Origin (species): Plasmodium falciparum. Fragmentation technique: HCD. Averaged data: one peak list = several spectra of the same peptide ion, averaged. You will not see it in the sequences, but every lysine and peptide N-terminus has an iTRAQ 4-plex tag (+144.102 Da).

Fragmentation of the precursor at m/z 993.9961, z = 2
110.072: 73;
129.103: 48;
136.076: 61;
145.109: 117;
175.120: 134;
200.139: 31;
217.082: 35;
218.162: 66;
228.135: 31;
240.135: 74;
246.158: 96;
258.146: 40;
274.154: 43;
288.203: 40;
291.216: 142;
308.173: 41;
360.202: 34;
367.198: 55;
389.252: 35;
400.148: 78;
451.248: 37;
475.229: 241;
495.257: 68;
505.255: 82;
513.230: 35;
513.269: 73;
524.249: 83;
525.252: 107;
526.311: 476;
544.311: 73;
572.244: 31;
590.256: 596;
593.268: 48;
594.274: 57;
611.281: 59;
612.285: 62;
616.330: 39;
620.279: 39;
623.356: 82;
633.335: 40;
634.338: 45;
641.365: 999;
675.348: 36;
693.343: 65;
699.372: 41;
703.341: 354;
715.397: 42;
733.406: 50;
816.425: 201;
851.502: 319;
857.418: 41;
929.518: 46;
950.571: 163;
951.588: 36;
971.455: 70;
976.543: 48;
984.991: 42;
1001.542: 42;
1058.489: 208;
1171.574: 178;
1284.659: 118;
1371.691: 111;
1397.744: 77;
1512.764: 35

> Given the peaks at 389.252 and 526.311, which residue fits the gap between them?
A residue mass of 137.059, that of histidine (H), matches the observed gap of 137.059.

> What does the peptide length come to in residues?
Residues: 16.

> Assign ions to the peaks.
- 175.120: y(1)
- 288.203: y(2)
- 389.252: y(3)
- 526.311: y(4)
- 857.418: y(7)
- 971.455: y(8)
- 1058.489: y(9)
- 1171.574: y(10)
- 1284.659: y(11)
- 1397.744: y(12)
- 699.372: y(12)++
- 1512.764: y(13)
- 246.158: b(1)
- 360.202: b(2)
- 475.229: b(3)
- 590.256: b(4)
- 703.341: b(5)
- 816.425: b(6)
- 572.244: b(4)-H2O
- 218.162: a(1)
- 675.348: a(5)
- 984.991: precursor-H2O++
- 217.082: internal-SE
- 110.072: immonium H
- 145.109: tag ion

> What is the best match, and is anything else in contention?
TNDDLLLSNSEDHTIR (confident)

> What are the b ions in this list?
b1, b2, b3, b4, b5 and b6.

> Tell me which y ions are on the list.
y1, y2, y3, y4, y7, y8, y9, y10, y11, y12 and y13.